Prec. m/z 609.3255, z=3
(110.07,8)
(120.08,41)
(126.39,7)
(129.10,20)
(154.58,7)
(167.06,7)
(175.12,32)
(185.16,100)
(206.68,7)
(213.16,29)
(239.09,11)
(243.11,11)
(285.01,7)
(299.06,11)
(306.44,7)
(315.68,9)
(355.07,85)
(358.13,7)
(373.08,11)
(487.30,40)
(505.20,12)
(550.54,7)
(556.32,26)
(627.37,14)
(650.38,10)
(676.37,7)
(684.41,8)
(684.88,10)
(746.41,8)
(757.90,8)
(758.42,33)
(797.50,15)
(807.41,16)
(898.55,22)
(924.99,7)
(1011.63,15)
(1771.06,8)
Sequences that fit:
1. LVFDNQLTIKS[+79.9663]PSKR	confident, 99%
Modifications: phosphorylation on S11
Formula: C78H133N22O26P
Bond coverage: 3 of 14
Protein match: Cell division control protein 6 homolog (CDC6, Q99741)
Residues: 96-110
Species: Homo sapiens
Measured neutral mass: 1824.955 Da
Fragment matches:
120.08  imm. F
175.12  y1
185.16  a2
213.16  b2
243.11  int. NQ
358.13  int. DNQ
487.30  y4
505.20  int. FDNQ
556.32  y5-H3PO4
627.37  y11-H3PO4++
684.41  y6-H3PO4
684.88  y12-H3PO4++
758.42  y13-H3PO4++
797.50  y7-H3PO4
807.41  y13++
898.55  y8-H3PO4
1011.63  y9-H3PO4

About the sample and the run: The sample material stems from Homo sapiens. Sample details: material: cultured cells (cell line). MS/MS acquired on Q Exactive HF.